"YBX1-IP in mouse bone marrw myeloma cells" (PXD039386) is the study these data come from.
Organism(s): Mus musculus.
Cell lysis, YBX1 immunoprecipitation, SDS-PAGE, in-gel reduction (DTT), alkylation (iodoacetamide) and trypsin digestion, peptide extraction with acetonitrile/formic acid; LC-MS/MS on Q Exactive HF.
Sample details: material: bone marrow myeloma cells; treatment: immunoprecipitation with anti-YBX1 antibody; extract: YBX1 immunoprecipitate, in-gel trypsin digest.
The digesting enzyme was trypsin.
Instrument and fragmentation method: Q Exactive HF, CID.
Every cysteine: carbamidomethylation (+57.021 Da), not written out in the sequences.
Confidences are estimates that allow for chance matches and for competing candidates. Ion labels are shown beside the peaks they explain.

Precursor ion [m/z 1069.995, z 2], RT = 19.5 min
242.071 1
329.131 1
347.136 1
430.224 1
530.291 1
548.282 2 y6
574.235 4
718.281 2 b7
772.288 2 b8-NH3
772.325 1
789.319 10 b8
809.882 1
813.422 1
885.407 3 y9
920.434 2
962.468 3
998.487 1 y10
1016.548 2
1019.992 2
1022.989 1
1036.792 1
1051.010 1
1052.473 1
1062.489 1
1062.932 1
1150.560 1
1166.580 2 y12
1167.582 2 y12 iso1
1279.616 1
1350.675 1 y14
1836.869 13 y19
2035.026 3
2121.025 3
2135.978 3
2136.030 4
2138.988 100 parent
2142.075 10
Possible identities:
1) NTSPACSAPSPALSYSSAGSAR | good, 90%
PTMs: only the fixed ones; Elemental formula: C87H139N27O34S; Calculated mass: 2137.9698 Da; Intensity explained: 72%; Bond coverage: 7 of 21; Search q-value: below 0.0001; Measured neutral mass: 2137.975 Da; Residues the ladder does not order: N1-S3, P4-S7, P9-S10, P11-A12, S14-S16, S17-R22